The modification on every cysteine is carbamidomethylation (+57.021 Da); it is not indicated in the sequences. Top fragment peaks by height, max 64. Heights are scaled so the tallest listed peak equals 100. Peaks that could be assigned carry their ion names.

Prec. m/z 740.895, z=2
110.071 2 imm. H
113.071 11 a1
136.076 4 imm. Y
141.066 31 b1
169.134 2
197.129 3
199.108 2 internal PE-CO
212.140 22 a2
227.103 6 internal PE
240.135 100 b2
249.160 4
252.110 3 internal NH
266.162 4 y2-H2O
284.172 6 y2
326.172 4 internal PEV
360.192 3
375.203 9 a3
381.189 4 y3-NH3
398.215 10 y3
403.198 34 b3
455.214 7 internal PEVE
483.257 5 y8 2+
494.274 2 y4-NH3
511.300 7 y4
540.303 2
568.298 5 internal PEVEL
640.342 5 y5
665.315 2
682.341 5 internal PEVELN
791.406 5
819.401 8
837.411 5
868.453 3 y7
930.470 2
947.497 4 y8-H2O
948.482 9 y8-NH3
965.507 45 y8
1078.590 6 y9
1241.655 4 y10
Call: (carb)-PVYIPEVELNHK
Probability: 0.99
Modified residues: carbamylation on the N-terminus
Elemental formula: C68H105N17O20
Protein's organism: Homo sapiens

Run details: Sample from Homo sapiens. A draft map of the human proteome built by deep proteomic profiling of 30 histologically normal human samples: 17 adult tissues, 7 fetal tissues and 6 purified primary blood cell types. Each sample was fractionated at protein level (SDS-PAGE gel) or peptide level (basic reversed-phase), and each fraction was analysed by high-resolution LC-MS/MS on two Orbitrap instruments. Digest: trypsin. The spectra were recorded with HCD fragmentation.